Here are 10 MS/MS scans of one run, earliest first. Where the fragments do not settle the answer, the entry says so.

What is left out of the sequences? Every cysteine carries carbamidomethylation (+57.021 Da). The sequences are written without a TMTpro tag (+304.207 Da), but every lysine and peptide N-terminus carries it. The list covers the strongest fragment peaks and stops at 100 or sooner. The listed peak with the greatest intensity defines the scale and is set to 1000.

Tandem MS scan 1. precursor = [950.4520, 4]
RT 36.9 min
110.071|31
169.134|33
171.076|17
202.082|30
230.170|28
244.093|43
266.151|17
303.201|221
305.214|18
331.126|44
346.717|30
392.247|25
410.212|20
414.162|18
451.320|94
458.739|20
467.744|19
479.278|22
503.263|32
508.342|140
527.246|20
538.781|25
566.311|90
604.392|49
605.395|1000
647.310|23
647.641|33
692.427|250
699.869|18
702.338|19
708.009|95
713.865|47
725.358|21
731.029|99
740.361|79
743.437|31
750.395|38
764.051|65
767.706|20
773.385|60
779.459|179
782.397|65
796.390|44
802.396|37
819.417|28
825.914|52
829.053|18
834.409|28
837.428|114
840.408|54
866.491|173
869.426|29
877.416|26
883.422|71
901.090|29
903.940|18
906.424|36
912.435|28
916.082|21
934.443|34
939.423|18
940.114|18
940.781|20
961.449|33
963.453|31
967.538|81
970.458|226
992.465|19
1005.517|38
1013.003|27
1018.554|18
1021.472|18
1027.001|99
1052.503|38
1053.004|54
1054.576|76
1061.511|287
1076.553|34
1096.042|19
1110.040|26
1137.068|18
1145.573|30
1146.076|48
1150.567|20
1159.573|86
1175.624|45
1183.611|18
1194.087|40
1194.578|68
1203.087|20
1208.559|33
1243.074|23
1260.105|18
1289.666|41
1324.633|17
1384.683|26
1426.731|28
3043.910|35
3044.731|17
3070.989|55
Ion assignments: none
Match: none found

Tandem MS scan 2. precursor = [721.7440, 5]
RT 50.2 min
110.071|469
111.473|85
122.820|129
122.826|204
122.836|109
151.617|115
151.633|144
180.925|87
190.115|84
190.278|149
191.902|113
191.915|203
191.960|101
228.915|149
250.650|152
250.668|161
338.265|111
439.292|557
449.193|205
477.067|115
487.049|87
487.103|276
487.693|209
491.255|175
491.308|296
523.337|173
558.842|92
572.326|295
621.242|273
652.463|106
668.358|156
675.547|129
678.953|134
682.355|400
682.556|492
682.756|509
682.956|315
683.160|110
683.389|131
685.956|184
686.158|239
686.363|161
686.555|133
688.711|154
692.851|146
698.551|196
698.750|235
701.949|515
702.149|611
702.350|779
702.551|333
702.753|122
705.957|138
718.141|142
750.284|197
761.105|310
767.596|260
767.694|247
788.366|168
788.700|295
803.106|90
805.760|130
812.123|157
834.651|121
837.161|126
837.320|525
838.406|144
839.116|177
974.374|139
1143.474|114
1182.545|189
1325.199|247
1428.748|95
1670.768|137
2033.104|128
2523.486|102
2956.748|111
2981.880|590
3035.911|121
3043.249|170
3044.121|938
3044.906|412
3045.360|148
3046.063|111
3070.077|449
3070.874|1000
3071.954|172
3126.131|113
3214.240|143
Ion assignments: [(449.19, "y3"), (621.24, "y5"), (750.28, "y6"), (837.32, "y7"), (974.37, "y8"), (487.69, "y8++"), (572.33, "b5++"), (439.29, "b3-H3PO4++"), (523.34, "b5-H3PO4++"), (701.95, "prec-H3PO4^5"), (718.14, "prec-NH3^5"), (110.07, "H immonium"), (702.15, "prec-H3PO4^5 isotope"), (702.35, "prec-H3PO4^5 2nd isotope"), (702.55, "prec-H3PO4^5 3rd isotope")]
Match: AKS[+79.9663]PAPGLAS[+79.9663]GDRPPSVSSVHSEGDCNR via the M+1 peak (confidence 0.35) / AKS[+79.9663]PAPGLASGDRPPSVSS[+79.9663]VHSEGDCNR via the M+1 peak (confidence 0.20) / AKS[+79.9663]PAPGLASGDRPPS[+79.9663]VSSVHSEGDCNR via the M+1 peak (confidence 0.20) / AKS[+79.9663]PAPGLASGDRPPSVS[+79.9663]SVHSEGDCNR via the M+1 peak (confidence 0.15)

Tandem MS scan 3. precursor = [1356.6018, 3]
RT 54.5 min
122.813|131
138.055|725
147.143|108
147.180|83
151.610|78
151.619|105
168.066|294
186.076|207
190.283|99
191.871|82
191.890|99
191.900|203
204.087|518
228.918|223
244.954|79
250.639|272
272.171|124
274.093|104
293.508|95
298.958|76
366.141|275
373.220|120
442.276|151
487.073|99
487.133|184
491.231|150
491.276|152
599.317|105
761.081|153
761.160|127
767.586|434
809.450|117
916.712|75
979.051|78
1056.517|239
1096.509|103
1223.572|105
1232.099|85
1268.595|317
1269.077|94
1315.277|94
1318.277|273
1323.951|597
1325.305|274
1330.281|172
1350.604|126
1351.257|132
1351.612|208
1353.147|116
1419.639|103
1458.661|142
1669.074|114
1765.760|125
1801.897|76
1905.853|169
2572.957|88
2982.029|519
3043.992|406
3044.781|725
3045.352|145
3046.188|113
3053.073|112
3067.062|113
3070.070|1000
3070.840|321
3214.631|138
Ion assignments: [(272.17, "y2"), (373.22, "y3"), (599.32, "y5"), (809.45, "y7"), (1056.52, "y9"), (1268.60, "y11"), (442.28, "b1"), (1096.51, "b20++"), (1419.64, "y27-H3PO4++"), (1351.61, "b25-H3PO4++"), (1323.95, "prec-H3PO4+++"), (1350.60, "prec-H2O+++")]
Match: HTSSSGAAEGASCSERPAGSLACPS[+79.9663]PN[+0.9840]CSPLPETPR (confidence 0.90)

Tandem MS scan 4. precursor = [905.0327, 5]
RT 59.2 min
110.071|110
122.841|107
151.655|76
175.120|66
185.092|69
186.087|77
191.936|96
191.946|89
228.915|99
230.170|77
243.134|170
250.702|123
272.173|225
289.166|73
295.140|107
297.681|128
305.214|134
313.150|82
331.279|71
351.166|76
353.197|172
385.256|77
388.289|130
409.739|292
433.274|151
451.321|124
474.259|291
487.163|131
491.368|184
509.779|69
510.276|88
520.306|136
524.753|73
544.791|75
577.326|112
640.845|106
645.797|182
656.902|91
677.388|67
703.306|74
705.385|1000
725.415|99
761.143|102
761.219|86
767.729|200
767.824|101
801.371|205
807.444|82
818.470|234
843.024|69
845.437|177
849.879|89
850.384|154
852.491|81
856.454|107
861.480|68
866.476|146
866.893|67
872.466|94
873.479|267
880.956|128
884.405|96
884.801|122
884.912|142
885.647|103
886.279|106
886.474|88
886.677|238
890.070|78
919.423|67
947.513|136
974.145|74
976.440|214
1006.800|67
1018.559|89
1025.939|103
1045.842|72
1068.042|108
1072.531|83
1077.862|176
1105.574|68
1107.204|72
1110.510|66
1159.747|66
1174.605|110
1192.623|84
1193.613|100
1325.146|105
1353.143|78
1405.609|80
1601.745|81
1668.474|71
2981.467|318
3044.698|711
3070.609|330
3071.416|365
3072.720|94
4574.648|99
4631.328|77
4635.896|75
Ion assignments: [(175.12, "y1"), (272.17, "y2"), (385.26, "y3"), (845.44, "y7"), (645.80, "y12++"), (1405.61, "y13"), (703.31, "y13++"), (1601.75, "y15"), (801.37, "y15++"), (1110.51, "y28+++"), (433.27, "b2"), (520.31, "b3"), (577.33, "b4"), (705.39, "b5"), (818.47, "b6"), (947.51, "b7"), (1018.56, "b8"), (1105.57, "b9"), (1192.62, "b10"), (884.41, "y17-H3PO4++"), (976.44, "y19-H3PO4++"), (1174.61, "b10-H2O"), (677.39, "a5"), (295.14, "internal-PSQ-H2O"), (313.15, "internal-PSQ"), (725.42, "internal-EYK"), (110.07, "H immonium"), (305.21, "whole tag"), (884.91, "y17-H3PO4++ isotope")]
Match: GASGQLEASSPSQGSVEYKPSPS[+79.9663]PVDAGDSDHEGHIPR (confidence 0.85)

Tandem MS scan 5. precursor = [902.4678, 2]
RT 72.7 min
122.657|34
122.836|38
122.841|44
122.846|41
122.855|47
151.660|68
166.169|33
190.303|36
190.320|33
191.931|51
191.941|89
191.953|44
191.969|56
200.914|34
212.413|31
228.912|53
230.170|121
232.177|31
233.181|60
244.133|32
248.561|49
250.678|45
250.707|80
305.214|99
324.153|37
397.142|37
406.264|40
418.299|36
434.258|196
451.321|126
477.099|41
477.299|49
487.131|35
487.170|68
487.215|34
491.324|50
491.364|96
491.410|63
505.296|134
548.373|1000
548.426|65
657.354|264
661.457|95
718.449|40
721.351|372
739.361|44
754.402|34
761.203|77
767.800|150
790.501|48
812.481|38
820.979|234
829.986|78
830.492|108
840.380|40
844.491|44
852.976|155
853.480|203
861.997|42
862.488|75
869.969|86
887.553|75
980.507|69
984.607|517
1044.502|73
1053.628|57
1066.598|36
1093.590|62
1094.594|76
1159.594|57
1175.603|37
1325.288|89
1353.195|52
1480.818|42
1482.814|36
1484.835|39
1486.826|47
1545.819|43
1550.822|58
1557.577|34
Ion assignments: [(451.32, "y1"), (548.37, "y2"), (661.46, "y3"), (790.50, "y4"), (887.55, "y5"), (984.61, "y6"), (434.26, "b1"), (505.30, "b2"), (1053.63, "y7-H3PO4"), (721.35, "b4-H3PO4"), (1044.50, "b7-H3PO4"), (406.26, "a1"), (477.30, "a2"), (852.98, "prec-H3PO4++"), (869.97, "prec-CH4SO++"), (324.15, "internal-PPE"), (305.21, "whole tag"), (853.48, "prec-H3PO4++ isotope")]
Match: EAM[+15.9949]S[+79.9663]PPEIPK via the M+1 peak (confidence 0.99)

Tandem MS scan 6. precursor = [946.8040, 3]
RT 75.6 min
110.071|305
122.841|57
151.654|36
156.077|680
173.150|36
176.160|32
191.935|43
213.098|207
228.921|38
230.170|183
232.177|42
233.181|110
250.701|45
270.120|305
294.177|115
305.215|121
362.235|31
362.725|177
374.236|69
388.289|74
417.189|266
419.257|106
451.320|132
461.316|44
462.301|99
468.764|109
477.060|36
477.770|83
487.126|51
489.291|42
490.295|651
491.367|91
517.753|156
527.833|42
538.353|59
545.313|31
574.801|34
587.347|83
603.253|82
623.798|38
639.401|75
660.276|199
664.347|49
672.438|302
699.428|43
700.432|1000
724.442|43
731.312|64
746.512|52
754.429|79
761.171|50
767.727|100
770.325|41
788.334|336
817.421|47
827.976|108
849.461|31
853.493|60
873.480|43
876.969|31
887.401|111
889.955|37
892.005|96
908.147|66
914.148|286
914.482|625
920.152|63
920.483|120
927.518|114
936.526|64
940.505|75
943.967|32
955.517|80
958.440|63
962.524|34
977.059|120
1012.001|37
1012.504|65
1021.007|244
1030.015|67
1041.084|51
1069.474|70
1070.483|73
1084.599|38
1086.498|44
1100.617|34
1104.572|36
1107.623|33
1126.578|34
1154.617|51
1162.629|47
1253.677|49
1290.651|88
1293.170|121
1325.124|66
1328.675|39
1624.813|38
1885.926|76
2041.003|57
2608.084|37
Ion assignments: [(156.08, "y1"), (213.10, "y2"), (270.12, "y3"), (417.19, "y4"), (603.25, "y6"), (660.28, "y7"), (731.31, "y8"), (788.33, "y9"), (887.40, "y10"), (958.44, "y11"), (1086.50, "y12"), (817.42, "y14++"), (362.24, "b1"), (419.26, "b2"), (490.30, "b3"), (587.35, "b4"), (700.43, "b5"), (876.97, "b12++"), (770.33, "y9-H2O"), (1069.47, "y12-NH3"), (2041.00, "y19-H3PO4"), (1021.01, "y19-H3PO4++"), (1107.62, "b10-H3PO4"), (827.98, "b12-H3PO4++"), (892.01, "b13-H3PO4++"), (927.52, "b14-H3PO4++"), (977.06, "b15-H3PO4++"), (1041.08, "b17-H3PO4++"), (1162.63, "b20-H3PO4++"), (462.30, "a3"), (672.44, "a5"), (914.15, "prec-H3PO4+++"), (110.07, "H immonium"), (305.22, "whole tag"), (914.48, "prec-H3PO4+++ isotope"), (1070.48, "y12-NH3 isotope")]
Match: GGAPLPPS[+79.9663]GSKDQAVGAGGEFGGH (confidence 0.60) / GGAPLPPSGS[+79.9663]KDQAVGAGGEFGGH (confidence 0.40)

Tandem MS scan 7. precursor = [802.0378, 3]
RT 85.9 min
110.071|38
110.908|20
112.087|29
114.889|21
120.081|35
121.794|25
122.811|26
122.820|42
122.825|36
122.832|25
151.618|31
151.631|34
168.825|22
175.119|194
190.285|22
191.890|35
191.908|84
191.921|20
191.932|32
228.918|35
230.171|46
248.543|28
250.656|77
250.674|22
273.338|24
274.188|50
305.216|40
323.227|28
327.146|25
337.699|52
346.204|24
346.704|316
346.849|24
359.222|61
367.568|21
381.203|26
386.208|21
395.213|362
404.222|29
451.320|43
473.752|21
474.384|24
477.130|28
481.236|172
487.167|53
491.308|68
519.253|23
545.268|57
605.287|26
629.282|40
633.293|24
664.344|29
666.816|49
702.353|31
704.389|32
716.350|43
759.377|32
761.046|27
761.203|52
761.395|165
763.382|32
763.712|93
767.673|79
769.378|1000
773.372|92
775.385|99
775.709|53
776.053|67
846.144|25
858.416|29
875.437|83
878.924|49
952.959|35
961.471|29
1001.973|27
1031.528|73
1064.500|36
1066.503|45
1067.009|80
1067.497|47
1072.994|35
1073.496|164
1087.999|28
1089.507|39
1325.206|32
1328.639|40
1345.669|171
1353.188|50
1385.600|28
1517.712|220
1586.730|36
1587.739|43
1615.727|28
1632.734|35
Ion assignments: [(175.12, "y1"), (664.34, "y6"), (761.40, "y7"), (381.20, "y7++"), (875.44, "y8"), (1031.53, "y10"), (1345.67, "y12"), (1517.71, "y14"), (1632.73, "y15"), (386.21, "y3-NH3"), (858.42, "y8-NH3"), (1328.64, "y12-NH3"), (1615.73, "y15-NH3"), (337.70, "b4-H3PO4++"), (395.21, "b5-H3PO4++"), (961.47, "b7-H3PO4"), (481.24, "b7-H3PO4++"), (545.27, "b8-H3PO4++"), (666.82, "b10-H3PO4++"), (716.35, "b11-H3PO4++"), (773.37, "b12-H3PO4++"), (878.92, "b15-H3PO4++"), (1066.50, "b18-H3PO4++"), (769.38, "prec-H3PO4+++"), (112.09, "R-NH3 immonium"), (120.08, "F immonium"), (305.22, "whole tag"), (1067.01, "b18-H3PO4++ isotope")]
Match: S[+79.9663]GSRN[+0.9840]GDQWGVNPGGFVER (confidence 0.90)

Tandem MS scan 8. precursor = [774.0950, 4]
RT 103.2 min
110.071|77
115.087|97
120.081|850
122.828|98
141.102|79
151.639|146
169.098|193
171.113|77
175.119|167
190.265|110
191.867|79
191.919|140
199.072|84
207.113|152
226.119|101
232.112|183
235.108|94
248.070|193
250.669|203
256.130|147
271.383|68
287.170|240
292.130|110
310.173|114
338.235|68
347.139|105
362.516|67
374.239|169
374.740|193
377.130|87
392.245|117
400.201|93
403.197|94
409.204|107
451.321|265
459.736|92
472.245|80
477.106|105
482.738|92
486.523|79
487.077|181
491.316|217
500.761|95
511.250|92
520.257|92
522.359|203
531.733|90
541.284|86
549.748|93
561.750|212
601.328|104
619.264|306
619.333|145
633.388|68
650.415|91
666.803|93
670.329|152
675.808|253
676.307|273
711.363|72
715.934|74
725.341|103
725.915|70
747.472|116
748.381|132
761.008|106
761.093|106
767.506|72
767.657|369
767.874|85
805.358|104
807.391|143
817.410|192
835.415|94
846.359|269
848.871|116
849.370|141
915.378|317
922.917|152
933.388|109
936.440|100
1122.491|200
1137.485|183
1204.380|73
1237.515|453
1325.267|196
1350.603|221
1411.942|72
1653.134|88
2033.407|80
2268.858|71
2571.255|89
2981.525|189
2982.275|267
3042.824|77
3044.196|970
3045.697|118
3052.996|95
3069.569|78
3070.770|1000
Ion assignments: [(175.12, "y1"), (207.11, "y3++"), (541.28, "y4"), (670.33, "y5"), (807.39, "y6"), (936.44, "y7"), (1122.49, "y9"), (561.75, "y9++"), (1237.52, "y10"), (619.26, "y10++"), (1350.60, "y11"), (675.81, "y11++"), (725.34, "y12++"), (805.36, "y13++"), (848.87, "y14++"), (392.25, "b1"), (846.36, "b5"), (933.39, "b6"), (1137.49, "b8"), (666.80, "y11-H2O++"), (619.33, "b4-H3PO4"), (748.38, "b5-H3PO4"), (835.42, "b6-H3PO4"), (915.38, "b6-H2O"), (292.13, "internal-SFG"), (347.14, "internal-SCV"), (110.07, "H immonium"), (120.08, "F immonium"), (676.31, "y11++ isotope"), (849.37, "y14++ isotope")]
Match: SS[+79.9663]SAESFGLFSCVIN[+0.9840]GEEHEQTHR (confidence 0.90)

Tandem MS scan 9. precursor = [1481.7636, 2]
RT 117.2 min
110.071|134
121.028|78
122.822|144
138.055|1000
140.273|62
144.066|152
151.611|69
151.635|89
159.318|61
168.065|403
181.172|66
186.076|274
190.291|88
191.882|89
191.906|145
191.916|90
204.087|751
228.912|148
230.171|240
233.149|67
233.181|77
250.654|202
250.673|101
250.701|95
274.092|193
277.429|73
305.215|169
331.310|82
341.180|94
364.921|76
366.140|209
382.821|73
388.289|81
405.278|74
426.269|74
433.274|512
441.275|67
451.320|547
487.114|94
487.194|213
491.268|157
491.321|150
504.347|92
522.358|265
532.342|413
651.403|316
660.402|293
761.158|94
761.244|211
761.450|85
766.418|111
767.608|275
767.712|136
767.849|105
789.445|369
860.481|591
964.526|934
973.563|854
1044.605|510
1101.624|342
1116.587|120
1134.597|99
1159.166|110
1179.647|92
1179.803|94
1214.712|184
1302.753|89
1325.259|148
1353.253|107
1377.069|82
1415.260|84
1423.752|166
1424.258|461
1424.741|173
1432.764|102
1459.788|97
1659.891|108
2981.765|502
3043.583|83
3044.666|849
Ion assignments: [(451.32, "y1"), (522.36, "y2"), (651.40, "y3"), (766.42, "y4"), (964.53, "y6"), (433.27, "b1"), (532.34, "b2"), (660.40, "b3"), (789.45, "b4"), (860.48, "b5"), (973.56, "b6"), (1044.61, "b7"), (1101.62, "b8"), (1214.71, "b9"), (1134.60, "y8-H3PO4"), (405.28, "a1"), (504.35, "a2"), (761.45, "a4"), (305.22, "whole tag")]
Match: QVQEAIAGISSAAQATS[+79.9663]PTDEAK via the M+1 peak (confidence 0.80) / QVQEAIAGISSAAQAT[+79.9663]SPTDEAK via the M+1 peak (confidence 0.10)

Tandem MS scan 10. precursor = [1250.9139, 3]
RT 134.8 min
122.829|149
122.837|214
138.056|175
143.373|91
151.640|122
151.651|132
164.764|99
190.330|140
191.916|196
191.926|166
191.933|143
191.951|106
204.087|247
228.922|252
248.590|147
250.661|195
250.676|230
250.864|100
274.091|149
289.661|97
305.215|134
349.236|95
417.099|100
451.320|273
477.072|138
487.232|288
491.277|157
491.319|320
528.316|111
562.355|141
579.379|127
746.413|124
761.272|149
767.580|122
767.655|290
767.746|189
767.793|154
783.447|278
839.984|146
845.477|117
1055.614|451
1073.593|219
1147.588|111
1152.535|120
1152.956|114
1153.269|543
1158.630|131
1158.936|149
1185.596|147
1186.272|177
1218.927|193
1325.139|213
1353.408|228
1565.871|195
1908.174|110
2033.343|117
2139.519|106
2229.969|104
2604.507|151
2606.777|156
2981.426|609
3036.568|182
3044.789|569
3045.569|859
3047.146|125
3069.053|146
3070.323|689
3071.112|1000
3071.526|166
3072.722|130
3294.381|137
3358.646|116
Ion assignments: [(451.32, "y1"), (579.38, "y2"), (845.48, "y4"), (1055.61, "y6"), (528.32, "y6++"), (1565.87, "y10"), (783.45, "y10++"), (839.98, "y11++"), (1073.59, "y16++"), (562.36, "y2-NH3"), (746.41, "b4-H3PO4"), (305.22, "whole tag")]
Match: SERS[+79.9663]GS[+79.9663]LS[+79.9663]PCPPGDTLPWNLPLHEQK (confidence 0.50) / S[+79.9663]ERSGS[+79.9663]LS[+79.9663]PCPPGDTLPWNLPLHEQK (confidence 0.20) / S[+79.9663]ERS[+79.9663]GSLS[+79.9663]PCPPGDTLPWNLPLHEQK (confidence 0.05)

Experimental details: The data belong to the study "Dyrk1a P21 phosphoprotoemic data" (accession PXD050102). Sample species: Mus musculus. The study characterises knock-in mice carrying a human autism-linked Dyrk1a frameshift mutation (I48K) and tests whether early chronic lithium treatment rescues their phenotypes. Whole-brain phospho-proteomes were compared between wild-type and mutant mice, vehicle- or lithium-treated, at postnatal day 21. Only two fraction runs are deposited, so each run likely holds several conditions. Recorded for this sample: material: whole brain; time: postnatal day 21; extract: phosphopeptide immunoaffinity enrichment. Proteins were cut into peptides with trypsin. MS/MS on Orbitrap Fusion, fragmentation by HCD.